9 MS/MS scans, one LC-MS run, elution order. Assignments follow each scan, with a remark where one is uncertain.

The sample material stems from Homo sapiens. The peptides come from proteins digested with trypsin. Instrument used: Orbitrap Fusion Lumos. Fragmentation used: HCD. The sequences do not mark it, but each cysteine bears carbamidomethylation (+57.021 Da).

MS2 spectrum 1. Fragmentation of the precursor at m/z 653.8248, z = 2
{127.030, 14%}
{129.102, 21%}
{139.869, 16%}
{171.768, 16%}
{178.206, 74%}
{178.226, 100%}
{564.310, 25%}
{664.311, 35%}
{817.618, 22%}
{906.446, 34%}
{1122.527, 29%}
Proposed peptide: LASEK(gg)TEMQR (fairly confident)
Bond coverage: 3 of 9
Fragment matches:
664.311 y5
906.446 y6
1122.527 y8

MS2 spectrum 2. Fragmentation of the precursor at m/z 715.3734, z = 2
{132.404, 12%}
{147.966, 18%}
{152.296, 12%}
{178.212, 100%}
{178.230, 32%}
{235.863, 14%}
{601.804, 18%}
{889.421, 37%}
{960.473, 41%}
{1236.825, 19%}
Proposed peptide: LNK(gg)AEIEQSQR (fairly confident)
Bond coverage: 3 of 10
Source protein: Ras-related protein Rab-28 (RAB28, P51157)
Fragment matches:
601.804 y9²⁺
889.421 y7
960.473 y8

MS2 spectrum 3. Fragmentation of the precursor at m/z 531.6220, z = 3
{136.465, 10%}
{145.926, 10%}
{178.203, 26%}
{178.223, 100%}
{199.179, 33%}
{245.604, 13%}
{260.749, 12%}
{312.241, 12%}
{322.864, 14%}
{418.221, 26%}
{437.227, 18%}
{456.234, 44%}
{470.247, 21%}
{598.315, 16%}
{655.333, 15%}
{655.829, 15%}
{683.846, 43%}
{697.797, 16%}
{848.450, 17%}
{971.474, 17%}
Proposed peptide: LLGPK(gg)NSEGLHSAR (tentative)
Fragment matches:
199.179 a2
437.227 y11³⁺
456.234 y12³⁺
470.247 y4
655.333 y11²⁺
655.829 y11²⁺ 13C
683.846 y12²⁺

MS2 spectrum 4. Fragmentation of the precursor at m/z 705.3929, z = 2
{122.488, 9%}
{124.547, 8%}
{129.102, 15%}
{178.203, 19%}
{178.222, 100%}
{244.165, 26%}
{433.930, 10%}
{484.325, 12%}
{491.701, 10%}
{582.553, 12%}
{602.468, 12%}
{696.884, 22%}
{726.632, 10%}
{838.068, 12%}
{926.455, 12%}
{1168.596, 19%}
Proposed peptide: KIK(gg)YFEGVSPK (fairly confident)
Bond coverage: 3 of 10
Source protein: DNA-dependent protein kinase catalytic subunit (PRKDC, P78527)
Fragment matches:
129.102 y1-H2O
244.165 y2
484.325 b3
696.884 prec-NH3²⁺
926.455 y8
1168.596 y9

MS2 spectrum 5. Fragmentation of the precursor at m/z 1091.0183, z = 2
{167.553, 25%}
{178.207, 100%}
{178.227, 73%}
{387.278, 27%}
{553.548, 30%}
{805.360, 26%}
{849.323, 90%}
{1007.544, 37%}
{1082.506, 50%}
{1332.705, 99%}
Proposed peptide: GGSDDSSKDPIDVNYEK(gg)LK (tentative) or GGSDDSSKDPIDVNYEKLK(gg) (doubtful)
Fragment matches for the leading candidate:
849.323 b9
1007.544 y7
1082.506 prec-NH3²⁺
1332.705 y10

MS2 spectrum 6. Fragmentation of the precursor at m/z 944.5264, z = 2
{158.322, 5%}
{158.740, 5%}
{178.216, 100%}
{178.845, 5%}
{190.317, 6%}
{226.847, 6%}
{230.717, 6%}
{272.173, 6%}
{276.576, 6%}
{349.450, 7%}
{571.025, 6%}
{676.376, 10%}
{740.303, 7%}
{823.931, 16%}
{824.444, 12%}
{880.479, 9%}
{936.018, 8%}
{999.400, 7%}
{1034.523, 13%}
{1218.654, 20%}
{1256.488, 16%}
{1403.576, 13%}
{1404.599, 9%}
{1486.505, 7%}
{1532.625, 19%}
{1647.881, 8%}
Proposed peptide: KLWK(gg)ALDKDQYLPR (fairly confident)
Bond coverage: 6 of 13
Source protein: E3 ubiquitin-protein ligase RNF213 (RNF213, Q63HN8)
Fragment matches:
272.173 y2
676.376 y5
823.931 y12²⁺
880.479 y13²⁺
936.018 prec-NH3²⁺
1034.523 y8
1218.654 y10

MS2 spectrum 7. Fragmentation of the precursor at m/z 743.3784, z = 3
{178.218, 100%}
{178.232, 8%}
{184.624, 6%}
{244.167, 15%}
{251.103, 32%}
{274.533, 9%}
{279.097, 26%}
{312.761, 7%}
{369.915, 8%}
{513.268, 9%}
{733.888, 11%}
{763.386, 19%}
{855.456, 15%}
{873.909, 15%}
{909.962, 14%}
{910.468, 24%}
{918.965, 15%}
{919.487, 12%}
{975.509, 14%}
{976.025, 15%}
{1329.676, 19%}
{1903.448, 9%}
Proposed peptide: DYIQK(gg)HPELNISEEGITK (fairly confident)
Bond coverage: 5 of 17
Source protein: Nucleolar transcription factor 1 (UBTF, P17480)
Fragment matches:
251.103 a2
279.097 b2
733.888 y13²⁺
763.386 y7
909.962 y15-H2O²⁺
910.468 y15-NH3²⁺
918.965 y15²⁺
975.509 y16²⁺
1329.676 y12

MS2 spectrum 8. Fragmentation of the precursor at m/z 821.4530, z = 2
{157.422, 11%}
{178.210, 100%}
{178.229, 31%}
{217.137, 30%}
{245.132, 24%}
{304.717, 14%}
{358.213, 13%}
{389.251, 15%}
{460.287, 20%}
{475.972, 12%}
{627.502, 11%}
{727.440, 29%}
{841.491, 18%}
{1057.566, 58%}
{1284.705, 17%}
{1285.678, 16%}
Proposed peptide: MLLNLSENPAVAK(gg)K (fairly confident)
Bond coverage: 7 of 13
Source protein: G-protein coupled receptor-associated sorting protein 2 (GPRASP2, Q96D09)
Fragment matches:
217.137 a2
245.132 b2
358.213 b3
389.251 y2
460.287 y3
727.440 y6
841.491 y7
1057.566 y9
1284.705 y11

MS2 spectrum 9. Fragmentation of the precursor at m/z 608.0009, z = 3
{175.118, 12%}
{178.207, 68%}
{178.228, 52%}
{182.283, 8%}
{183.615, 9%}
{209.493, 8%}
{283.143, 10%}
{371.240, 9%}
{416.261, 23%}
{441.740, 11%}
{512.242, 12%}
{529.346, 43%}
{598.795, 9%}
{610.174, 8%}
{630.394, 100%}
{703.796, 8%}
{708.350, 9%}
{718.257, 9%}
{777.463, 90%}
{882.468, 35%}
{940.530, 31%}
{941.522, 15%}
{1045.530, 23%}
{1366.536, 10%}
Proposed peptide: KK(gg)PLDGEYFTLQIR (tentative) or K(gg)KPLDGEYFTLQIR (tentative)
Source protein: Cellular tumor antigen p53 (TP53, P04637)
Fragment matches for the leading candidate:
175.118 y1
371.240 b2
416.261 y3
441.740 b7²⁺
529.346 y4
630.394 y5
777.463 y6
882.468 b7
940.530 y7
1045.530 b8